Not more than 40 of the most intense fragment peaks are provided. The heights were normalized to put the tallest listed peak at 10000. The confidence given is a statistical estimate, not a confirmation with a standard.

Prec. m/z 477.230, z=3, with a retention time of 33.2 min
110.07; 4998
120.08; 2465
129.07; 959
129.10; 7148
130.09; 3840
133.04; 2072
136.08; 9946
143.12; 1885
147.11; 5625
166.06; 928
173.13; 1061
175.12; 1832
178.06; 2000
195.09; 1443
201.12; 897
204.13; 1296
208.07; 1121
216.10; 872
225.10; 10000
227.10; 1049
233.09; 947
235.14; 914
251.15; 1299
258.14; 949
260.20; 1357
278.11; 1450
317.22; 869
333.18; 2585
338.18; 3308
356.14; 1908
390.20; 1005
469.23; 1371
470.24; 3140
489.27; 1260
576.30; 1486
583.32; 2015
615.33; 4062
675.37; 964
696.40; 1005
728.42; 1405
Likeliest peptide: C[Carbamidomethyl]QDTGTAIIHGEK - 0.90
PTMs: carbamidomethylation on C1
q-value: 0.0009
Labelled peaks: y1 147.11, y3 333.18, y4 470.24, y5 583.32, y6 696.40, y1-H2O 129.10, y1-NH3 130.09, y2-H2O 258.14, a1 133.04, H immonium 110.07

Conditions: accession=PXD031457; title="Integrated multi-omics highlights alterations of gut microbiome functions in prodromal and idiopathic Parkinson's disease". Conditions of this sample: organism: human gut metagenome; material: feces. Cleaved with trypsin. Acquisition was done on Q Exactive HF.